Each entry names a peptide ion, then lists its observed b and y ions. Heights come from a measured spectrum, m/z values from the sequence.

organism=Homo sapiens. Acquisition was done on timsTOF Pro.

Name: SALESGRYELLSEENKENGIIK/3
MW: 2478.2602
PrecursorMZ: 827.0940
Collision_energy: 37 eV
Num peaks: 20
272.160 14 b3
401.203 42 b4
458.267 74 y8^2
544.345 41 y5
553.777 67 b10^2
610.320 43 b11^2
630.825 100 y11^2
673.388 43 y6
801.483 16 y7
864.421 29 b8
915.526 36 y8
993.464 47 b9
996.523 28 y17^2
1025.490 6 b18^2
1106.548 39 b10
1110.543 52 b20^2
1161.103 43 y20^2
1173.611 24 y10
1219.632 30 b11
1260.643 35 y11

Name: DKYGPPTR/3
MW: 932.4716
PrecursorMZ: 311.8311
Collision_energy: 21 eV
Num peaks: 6
276.167 49 y2
373.219 100 y3
407.193 38 b3
464.214 59 b4
470.272 52 y4
527.294 84 y5

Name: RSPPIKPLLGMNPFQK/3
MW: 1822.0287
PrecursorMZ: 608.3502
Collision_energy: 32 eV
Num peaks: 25
244.140 31 b2
341.193 32 b3
388.742 82 b7^2
422.240 39 y3
438.246 33 b4
445.285 56 b8^2
467.744 83 y8^2
501.827 38 b9^2
519.293 47 y4
530.337 67 b10^2
551.330 100 b5
572.813 46 y10^2
595.858 94 b11^2
633.336 39 y5
636.860 63 y11^2
652.879 44 b12^2
679.425 53 b6
741.929 61 y13^2
764.376 34 y6
774.940 33 b14^2
821.397 59 y7
889.562 29 b8
934.482 69 y8
1047.566 34 y9
1144.618 34 y10

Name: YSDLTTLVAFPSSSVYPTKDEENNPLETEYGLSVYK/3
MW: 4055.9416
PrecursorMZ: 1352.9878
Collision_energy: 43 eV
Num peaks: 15
366.130 96 b3
479.214 69 b4
496.277 86 y4
609.361 100 y5
666.382 61 y6
681.309 59 b6
794.393 79 b7
893.461 22 b8
964.499 72 b9
1059.536 33 y9
1111.567 79 b10
1208.620 67 b11
1338.140 30 y23^2
1499.714 51 b27^2
1547.232 78 y27^2

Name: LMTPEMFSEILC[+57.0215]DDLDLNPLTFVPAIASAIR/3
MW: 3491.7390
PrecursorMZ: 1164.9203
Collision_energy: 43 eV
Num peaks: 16
346.180 60 b3
399.745 30 y8^2
517.309 46 y5
572.275 40 b5
678.406 45 y13^2
703.315 40 b6
798.483 100 y8
850.384 7 b7
897.552 21 y9
1044.620 40 y10
1066.458 30 b9
1101.067 14 y20^2
1157.609 19 y21^2
1179.542 27 b10
1292.626 19 b11
1355.805 28 y13

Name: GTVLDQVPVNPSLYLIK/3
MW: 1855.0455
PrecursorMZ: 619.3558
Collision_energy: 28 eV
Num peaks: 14
258.145 69 b3
373.281 58 y3
417.260 64 y7^2
536.344 34 y4
572.342 100 y10^2
614.314 13 b6
649.428 18 y5
713.383 55 b7
736.460 21 y6
810.436 55 b8
833.513 45 y7
947.556 30 y8
1046.625 92 y9
1143.677 27 y10

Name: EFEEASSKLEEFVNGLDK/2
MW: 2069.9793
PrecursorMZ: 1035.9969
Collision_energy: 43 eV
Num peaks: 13
262.140 52 y2
406.161 65 b3
432.245 61 y4
546.288 100 y5
606.241 89 b5
645.357 54 y6
693.273 24 b6
792.425 95 y7
921.468 61 y8
1021.484 53 b9
1050.510 56 y9
1150.526 70 b10
1163.594 10 y10